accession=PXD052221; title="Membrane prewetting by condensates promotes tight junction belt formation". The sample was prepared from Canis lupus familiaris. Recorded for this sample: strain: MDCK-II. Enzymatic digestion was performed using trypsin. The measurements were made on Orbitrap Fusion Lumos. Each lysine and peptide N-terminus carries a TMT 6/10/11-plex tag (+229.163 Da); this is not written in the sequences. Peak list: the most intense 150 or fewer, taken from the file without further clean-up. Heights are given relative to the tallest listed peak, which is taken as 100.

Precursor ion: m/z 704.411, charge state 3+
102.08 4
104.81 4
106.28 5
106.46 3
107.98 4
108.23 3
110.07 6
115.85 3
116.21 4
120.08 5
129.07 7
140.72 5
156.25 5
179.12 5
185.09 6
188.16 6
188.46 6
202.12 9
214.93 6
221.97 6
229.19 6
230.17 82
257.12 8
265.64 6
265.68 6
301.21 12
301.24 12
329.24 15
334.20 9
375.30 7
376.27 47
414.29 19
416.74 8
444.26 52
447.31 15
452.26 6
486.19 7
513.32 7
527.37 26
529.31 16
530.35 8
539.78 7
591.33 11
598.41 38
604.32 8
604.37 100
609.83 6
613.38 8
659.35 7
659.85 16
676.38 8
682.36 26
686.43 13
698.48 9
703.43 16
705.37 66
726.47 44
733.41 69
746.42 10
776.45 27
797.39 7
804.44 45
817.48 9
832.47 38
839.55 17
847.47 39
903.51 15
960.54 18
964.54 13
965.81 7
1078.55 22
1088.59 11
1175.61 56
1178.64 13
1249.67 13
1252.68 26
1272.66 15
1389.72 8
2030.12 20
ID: ALIAQLPPPAIDHEQLR
Confidence: 0.99
Alternatives: none in contention
Elemental formula: C93[13C]4H160N25[15N]O26 | Calculated mass: 2110.2102 Da | Share of listed intensity explained: 31% | Bonds covered: 10 of 16 | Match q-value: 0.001 | Protein's organism: Canis lupus | Residues whose order the peaks leave open: P9-I11, H13-R17
Peak assignments:
110.07,Imm-H
230.17,tag ion
301.21,b_1
414.29,b_2
527.37,b_3
539.78,y_9++
598.41,b_4
682.36,y_5
698.48,a_5
726.47,b_5
797.39,y_6
839.55,b_6
903.51,b_15-H2O++
960.54,b_16-NH3++
1078.55,y_9
1175.61,y_10
1272.66,y_11